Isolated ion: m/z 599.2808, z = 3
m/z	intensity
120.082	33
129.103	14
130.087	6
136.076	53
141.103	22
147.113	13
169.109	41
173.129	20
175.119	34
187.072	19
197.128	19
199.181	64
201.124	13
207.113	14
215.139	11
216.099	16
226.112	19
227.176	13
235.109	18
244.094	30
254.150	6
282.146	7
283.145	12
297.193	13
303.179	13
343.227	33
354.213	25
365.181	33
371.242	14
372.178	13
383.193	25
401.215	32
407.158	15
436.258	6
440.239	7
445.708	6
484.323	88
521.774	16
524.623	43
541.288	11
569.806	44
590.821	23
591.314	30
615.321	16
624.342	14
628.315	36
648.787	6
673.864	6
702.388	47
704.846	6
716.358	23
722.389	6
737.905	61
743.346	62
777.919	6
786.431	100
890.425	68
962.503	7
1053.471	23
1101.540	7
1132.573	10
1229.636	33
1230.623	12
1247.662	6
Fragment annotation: y1+ = 175.119 | y3+ = 303.179 | y4+ = 440.239 | y5+ = 541.288 | y6+ = 628.315 | y7++ = 372.178 | y8+ = 890.425 | y8++ = 445.708 | y11++ = 648.787 | b2+ = 187.072 | b7+ = 743.346 | b9+ = 1053.471 | b3-H2O+ = 282.146 | b4-H2O+ = 383.193 | NEY internal = 407.158 | Imm-F = 120.082 | Imm-Y = 136.076
Sequence: EGLTVNEYFN[Deamidated]STHGAR [99%]
Mods: deamidation on N10
Precursor error: +1.8 ppm
Share of listed intensity explained: 28%
Bond coverage: 10 of 15
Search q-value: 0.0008
Protein: DNA-directed RNA polymerase subunit beta' (rpoC, Q57CP9)
Organism: Brucella abortus
Order not shown by the fragments: E1-G2, L3-V5, N6-E7, G14-A15

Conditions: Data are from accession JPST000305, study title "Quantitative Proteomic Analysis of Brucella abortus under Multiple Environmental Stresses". Sample organism: Brucella abortus. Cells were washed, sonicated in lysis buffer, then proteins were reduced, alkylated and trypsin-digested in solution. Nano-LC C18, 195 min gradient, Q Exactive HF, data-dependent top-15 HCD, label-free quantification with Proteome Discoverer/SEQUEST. Sample conditions: strain: 104-M; material: cells. The proteins had been digested by trypsin.